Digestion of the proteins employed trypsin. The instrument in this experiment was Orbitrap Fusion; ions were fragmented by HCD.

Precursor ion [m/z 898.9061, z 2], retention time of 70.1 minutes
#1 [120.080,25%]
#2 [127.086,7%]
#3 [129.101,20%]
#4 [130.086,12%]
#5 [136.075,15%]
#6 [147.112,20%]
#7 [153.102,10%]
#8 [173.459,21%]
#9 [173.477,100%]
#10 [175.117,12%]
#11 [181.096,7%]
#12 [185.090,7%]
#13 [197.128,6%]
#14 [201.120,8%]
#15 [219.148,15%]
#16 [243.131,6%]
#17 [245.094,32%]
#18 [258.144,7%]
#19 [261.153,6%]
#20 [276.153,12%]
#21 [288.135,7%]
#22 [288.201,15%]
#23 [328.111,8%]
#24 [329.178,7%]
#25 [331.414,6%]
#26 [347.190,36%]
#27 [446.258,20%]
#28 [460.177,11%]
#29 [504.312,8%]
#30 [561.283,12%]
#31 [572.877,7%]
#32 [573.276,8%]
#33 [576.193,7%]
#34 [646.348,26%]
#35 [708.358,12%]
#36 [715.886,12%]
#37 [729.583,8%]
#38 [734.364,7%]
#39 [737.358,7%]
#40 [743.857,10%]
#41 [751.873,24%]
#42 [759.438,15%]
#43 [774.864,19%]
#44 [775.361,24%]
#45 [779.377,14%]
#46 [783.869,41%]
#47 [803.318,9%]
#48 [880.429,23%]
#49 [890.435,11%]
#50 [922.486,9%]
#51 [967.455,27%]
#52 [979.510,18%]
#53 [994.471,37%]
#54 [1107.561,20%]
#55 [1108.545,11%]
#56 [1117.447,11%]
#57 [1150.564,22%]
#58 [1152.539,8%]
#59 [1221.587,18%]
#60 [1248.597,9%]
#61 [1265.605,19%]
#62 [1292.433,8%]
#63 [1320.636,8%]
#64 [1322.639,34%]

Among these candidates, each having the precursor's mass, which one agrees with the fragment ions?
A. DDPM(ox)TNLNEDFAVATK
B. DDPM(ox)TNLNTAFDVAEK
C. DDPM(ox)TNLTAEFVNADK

B: DDPM(ox)TNLNTAFDVAEK. Matched b and y ions by option: 10 for A, 14 for B and 9 for C.

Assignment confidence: 99%
Identified fragments: {"783.869": "y14++", "994.471": "y9", "347.190": "y3", "1322.639": "y12", "120.080": "immonium F", "775.361": "y14-NH3++", "751.873": "y14-CH4SO++", "880.429": "y8", "147.112": "y1", "129.101": "y1-H2O", "1107.561": "y10", "446.258": "y4", "774.864": "y14-H2O++", "708.358": "y6", "130.086": "y1-NH3", "276.153": "y2", "561.283": "y5", "803.318": "b7", "328.111": "b3", "576.193": "b5", "329.178": "y3-H2O", "258.144": "y2-H2O"}